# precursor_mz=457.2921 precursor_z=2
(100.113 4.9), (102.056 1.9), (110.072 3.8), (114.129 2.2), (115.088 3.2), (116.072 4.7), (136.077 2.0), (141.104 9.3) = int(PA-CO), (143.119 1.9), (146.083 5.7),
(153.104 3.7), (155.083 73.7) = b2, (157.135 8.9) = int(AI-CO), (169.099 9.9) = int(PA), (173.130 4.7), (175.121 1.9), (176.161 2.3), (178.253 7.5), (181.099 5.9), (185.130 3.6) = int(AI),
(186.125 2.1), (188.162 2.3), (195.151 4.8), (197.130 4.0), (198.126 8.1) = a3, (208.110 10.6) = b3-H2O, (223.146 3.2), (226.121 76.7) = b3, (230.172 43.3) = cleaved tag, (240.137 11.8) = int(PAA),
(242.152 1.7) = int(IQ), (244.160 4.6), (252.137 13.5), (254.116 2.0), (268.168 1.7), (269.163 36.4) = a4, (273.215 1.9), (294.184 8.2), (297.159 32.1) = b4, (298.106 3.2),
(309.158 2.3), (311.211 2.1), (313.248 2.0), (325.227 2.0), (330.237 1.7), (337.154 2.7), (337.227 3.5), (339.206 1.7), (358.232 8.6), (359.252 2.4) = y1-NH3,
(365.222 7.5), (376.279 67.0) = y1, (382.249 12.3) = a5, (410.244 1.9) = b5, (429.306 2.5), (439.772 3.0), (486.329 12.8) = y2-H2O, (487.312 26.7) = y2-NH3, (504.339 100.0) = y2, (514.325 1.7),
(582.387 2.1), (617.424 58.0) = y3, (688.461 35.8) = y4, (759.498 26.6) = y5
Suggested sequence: GPAAIQK(tmt) (confidence 0.98)
Modifications: a TMT 6/10/11-plex tag on K7 | Calculated mass: 912.5596 Da | Intensity explained: 82% | Backbone bonds with an ion: 5 of 6 | Protein: Keratin, type I cytoskeletal 9 (KRT9, P35527) | Residues: 193-199 | Protein's organism: Homo sapiens

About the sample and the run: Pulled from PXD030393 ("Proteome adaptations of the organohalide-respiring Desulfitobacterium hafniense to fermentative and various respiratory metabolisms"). The sample comes from Desulfitobacterium hafniense DCB-2. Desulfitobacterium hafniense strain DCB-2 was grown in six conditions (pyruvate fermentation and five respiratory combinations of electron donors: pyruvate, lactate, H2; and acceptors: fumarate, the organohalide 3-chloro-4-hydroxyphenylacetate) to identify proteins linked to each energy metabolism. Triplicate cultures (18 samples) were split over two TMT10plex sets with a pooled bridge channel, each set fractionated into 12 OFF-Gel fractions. The peptides result from digestion with trypsin. Precursors were fragmented using HCD; instrument: Orbitrap Fusion Lumos.